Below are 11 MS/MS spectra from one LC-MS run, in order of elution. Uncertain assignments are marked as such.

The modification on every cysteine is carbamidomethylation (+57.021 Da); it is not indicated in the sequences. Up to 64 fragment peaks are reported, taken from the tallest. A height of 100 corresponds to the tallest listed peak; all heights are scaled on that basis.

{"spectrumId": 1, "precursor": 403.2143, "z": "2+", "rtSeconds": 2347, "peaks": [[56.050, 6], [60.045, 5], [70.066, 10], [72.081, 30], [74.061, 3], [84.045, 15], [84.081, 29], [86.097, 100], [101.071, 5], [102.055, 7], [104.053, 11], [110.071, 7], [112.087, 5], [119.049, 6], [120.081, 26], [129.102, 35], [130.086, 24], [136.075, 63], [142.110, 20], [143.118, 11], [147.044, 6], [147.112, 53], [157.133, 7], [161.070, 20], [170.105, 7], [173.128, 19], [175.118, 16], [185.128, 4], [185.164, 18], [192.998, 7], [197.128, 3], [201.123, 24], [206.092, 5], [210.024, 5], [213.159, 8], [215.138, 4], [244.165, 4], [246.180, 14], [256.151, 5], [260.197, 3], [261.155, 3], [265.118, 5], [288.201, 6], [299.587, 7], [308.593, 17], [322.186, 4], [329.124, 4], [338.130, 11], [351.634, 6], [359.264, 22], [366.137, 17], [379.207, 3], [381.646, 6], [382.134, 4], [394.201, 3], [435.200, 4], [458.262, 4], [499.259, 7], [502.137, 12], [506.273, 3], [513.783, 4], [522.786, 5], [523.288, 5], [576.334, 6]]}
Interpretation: IADSMIR, 30% or none of these, 70%
Peak labels:
60.045  imm. S
86.097  imm. L/I
104.053  imm. M
112.087  imm. R-NH3
157.133  a2
175.118  y1
185.128  b2
288.201  y2
506.273  y4

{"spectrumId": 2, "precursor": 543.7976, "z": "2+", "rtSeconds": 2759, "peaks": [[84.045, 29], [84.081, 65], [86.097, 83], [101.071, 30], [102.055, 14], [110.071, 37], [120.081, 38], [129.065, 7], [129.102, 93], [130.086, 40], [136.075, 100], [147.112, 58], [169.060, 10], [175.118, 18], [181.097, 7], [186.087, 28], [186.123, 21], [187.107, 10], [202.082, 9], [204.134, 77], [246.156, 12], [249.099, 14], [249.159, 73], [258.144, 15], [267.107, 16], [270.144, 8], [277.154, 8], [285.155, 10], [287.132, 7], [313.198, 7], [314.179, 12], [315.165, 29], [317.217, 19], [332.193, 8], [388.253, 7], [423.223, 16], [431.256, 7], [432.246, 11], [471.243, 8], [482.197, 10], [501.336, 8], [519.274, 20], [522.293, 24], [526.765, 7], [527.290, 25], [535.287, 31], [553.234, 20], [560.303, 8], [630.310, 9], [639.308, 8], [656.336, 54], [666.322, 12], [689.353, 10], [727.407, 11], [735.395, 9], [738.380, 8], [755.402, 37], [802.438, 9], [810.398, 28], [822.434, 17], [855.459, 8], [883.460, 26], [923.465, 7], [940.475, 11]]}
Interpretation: unknown

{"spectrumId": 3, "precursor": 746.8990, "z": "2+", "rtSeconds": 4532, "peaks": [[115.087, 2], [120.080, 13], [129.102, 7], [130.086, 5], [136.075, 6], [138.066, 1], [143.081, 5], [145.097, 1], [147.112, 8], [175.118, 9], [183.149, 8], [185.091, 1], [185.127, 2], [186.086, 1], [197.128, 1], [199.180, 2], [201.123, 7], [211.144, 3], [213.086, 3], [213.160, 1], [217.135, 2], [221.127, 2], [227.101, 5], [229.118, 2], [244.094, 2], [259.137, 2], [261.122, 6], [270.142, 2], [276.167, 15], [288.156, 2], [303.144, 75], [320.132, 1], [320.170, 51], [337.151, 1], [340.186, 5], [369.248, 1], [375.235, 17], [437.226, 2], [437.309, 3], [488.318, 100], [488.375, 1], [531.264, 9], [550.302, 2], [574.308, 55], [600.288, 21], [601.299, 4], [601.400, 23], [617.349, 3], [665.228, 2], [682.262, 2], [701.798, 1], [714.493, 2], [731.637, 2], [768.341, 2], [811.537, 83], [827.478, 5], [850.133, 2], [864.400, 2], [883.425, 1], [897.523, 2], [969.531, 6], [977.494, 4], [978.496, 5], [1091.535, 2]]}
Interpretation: no confident match

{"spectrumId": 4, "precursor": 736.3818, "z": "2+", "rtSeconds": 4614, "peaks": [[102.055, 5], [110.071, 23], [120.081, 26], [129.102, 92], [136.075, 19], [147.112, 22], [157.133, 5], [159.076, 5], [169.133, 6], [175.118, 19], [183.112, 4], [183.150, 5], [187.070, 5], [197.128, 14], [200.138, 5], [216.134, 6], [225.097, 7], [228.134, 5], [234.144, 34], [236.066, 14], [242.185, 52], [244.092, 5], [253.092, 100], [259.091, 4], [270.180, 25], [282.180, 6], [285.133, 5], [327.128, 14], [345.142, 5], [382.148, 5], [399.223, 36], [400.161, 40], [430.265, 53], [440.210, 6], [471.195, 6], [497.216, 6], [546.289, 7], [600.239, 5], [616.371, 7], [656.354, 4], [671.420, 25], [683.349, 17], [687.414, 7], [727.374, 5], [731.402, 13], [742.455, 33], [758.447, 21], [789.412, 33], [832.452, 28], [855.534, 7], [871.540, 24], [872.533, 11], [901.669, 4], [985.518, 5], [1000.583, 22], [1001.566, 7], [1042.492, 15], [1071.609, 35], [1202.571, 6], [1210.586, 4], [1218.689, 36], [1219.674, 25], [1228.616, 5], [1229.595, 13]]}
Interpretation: unassigned

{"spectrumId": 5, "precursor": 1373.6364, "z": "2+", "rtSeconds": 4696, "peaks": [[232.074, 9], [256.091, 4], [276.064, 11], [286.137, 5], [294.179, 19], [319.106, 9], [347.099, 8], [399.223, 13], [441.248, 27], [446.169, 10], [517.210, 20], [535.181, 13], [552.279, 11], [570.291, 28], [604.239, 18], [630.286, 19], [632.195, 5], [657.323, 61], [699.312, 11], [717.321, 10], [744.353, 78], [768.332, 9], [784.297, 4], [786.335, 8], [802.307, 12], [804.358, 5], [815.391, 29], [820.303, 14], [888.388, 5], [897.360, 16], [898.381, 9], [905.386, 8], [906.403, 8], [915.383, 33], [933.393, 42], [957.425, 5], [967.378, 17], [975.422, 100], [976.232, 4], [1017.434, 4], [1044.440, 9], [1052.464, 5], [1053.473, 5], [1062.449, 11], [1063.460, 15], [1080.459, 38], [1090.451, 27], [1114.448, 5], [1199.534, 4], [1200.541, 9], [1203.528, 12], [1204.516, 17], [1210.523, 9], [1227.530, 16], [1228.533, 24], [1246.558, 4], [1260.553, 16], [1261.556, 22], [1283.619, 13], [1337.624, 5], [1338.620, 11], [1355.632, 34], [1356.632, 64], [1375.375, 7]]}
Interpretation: no peptide assigned

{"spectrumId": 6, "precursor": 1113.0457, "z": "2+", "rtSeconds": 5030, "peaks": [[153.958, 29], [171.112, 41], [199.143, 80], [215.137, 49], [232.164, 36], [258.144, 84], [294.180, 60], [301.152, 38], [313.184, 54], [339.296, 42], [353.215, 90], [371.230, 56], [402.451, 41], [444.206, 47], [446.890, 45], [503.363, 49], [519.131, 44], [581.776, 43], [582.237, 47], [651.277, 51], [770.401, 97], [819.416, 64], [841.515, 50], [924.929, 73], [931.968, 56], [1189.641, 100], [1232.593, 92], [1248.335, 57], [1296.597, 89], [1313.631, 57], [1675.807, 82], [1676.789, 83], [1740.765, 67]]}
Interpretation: no peptide assigned

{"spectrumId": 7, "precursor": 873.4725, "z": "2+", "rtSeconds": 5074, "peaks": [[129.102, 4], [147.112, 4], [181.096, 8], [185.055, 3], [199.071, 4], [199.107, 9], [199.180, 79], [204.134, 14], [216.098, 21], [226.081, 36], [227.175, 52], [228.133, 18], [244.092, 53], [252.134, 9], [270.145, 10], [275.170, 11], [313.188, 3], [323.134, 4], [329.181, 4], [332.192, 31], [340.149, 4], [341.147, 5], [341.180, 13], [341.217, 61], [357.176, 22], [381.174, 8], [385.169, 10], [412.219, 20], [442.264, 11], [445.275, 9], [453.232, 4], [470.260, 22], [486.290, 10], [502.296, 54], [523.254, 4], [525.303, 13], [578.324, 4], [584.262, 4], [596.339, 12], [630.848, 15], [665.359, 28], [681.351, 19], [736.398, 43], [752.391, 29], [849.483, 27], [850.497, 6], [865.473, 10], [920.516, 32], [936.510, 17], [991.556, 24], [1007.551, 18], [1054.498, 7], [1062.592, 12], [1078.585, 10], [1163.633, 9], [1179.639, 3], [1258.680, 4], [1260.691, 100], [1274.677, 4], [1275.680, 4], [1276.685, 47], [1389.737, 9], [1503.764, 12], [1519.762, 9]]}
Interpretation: unidentified

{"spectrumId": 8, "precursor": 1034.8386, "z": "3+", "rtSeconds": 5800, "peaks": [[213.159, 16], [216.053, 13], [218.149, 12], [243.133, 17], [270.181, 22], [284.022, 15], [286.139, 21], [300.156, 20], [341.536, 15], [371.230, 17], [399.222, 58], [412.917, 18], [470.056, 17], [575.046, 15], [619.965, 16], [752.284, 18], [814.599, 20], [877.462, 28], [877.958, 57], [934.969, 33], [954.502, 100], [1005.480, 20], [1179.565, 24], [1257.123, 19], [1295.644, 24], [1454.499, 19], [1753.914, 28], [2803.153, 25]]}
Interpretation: unknown

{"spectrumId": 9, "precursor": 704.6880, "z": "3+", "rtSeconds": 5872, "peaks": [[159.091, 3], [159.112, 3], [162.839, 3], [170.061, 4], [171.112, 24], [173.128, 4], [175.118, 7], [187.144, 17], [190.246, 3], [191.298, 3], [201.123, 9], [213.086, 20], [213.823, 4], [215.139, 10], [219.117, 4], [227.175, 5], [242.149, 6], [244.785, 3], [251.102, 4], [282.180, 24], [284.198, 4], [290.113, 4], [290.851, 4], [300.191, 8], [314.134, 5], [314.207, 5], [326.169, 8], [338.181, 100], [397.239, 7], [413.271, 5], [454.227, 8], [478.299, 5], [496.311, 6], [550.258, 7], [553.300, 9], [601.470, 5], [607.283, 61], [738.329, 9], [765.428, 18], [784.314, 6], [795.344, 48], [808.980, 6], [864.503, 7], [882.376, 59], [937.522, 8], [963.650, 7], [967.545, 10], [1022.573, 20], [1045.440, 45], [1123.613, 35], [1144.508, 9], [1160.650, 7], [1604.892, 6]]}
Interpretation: no confident match

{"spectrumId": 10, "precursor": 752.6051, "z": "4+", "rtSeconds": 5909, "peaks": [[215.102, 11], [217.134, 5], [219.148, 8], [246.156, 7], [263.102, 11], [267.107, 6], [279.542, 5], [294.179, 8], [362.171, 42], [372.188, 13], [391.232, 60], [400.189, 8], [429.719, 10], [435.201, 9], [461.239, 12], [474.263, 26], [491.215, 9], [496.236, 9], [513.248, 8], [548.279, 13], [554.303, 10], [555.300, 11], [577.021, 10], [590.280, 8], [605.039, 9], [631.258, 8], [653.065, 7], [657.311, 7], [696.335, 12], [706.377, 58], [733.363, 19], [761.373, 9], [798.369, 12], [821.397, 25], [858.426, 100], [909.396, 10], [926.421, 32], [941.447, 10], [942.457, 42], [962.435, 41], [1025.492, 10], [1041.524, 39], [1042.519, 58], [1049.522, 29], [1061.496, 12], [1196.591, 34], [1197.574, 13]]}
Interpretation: no peptide assigned

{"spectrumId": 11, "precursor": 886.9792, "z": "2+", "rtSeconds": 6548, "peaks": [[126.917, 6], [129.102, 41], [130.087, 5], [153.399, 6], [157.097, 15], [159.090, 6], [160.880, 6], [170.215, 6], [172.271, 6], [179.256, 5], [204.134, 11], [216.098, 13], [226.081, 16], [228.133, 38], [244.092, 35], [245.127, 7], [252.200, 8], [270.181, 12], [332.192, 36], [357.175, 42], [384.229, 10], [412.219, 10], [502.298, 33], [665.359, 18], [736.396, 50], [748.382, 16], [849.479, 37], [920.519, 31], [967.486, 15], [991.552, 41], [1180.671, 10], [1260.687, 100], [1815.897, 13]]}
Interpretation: no peptide assigned

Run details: Taxonomy: Saccharomyces cerevisiae. Benchmark study testing how statistical analysis affects the detection of differentially abundant proteins in label-free LC-MS/MS. Four samples with a constant yeast tryptic digest background were spiked with six proteins at different known amounts, and each sample was analysed in three acquisitions. This project holds the OpenMS analysis exported to mzTab. Proteolysis was carried out with trypsin. Instrument used: Q Exactive. Fragmentation used: HCD.